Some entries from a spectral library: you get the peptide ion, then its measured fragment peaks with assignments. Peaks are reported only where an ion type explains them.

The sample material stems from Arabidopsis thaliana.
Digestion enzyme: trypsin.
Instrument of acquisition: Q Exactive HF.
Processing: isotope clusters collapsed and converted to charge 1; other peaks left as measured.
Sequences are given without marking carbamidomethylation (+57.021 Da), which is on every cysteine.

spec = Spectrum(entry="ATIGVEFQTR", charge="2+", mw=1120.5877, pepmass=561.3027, peaks=[(86.097, 886, "imm(L/I)"), (120.081, 58, "imm(F)"), (145.097, 121, "a2"), (155.082, 71, "b2-H2O"), (171.113, 344, "internal-IG"), (173.092, 224, "b2"), (175.119, 117, "y1"), (187.144, 107, "internal-TI-CO"), (197.128, 77, "internal-TI-H2O"), (215.139, 58, "internal-TI"), (268.165, 141, "b3-H2O"), (276.166, 44, "y2"), (343.197, 95, "b4"), (404.224, 47, "y3"), (551.295, 197, "y4"), (680.337, 405, "y5"), (779.404, 201, "y6"), (836.426, 1000, "y7"), (949.508, 262, "y8")])
Conf.: 99%